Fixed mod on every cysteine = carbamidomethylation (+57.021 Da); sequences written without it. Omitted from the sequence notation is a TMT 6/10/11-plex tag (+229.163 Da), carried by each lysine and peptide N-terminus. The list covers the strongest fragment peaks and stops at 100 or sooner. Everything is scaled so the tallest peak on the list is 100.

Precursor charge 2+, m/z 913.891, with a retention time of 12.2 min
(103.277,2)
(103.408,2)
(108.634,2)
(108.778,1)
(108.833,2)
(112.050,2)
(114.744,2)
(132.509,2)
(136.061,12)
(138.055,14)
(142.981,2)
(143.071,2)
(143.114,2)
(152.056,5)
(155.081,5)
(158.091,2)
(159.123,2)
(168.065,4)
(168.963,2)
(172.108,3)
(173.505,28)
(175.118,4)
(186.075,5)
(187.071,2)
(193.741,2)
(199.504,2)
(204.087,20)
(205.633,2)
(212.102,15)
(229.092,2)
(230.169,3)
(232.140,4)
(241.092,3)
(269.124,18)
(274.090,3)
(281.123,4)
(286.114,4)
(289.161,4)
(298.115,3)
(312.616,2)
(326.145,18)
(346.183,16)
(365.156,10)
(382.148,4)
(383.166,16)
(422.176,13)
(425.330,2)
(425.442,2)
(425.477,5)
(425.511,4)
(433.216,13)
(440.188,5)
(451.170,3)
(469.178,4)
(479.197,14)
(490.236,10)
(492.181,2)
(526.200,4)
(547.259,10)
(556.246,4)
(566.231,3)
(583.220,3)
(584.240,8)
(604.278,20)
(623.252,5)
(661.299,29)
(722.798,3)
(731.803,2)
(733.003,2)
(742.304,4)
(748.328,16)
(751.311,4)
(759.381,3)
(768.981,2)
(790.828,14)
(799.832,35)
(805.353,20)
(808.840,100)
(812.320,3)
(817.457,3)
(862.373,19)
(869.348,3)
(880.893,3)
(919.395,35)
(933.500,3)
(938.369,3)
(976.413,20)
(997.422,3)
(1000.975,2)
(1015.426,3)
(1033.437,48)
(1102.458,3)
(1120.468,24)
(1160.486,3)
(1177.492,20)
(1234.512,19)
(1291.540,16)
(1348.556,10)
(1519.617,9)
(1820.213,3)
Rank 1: EY(+79.97)RT(+79.97)LGGGGGGGSGGR
Chance of being right: 90%
PTMs: phosphorylation on Y2 and phosphorylation on T4; Chemical formula: C65[13C]4H114N23[15N]O30P2; Theoretical neutral mass: 1825.7712 Da; Cleavages seen: 8 of 15; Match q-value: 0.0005; Protein: SRC kinase signaling inhibitor 1 (SRCIN1, Q9C0H9); Location: 27-42; Protein's organism: Homo sapiens
Annotated peaks:
661.30,y9
604.28,y8
433.22,y5
547.26,y7
490.24,y6
175.12,y1
232.14,y2
289.16,y3
230.17,intact tag
158.09,y1-NH3

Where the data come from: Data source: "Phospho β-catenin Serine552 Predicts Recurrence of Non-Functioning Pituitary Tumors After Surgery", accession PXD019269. Species of origin: Homo sapiens. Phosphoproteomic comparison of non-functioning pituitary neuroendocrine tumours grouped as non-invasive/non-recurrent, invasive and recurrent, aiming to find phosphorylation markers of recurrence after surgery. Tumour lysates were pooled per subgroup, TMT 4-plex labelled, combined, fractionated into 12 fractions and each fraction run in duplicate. The sample: material: pituitary tumour tissue; clinical group: non-functioning pituitary tumour; extract: TiO2 phosphopeptide enrichment; tmt channels: non-invasive/non-recurrent (126), invasive (127, 129), recurrent (130); fraction: bRPLC fraction 12. Peptides were generated by digestion with trypsin. How were the spectra acquired? On LTQ Orbitrap, using HCD.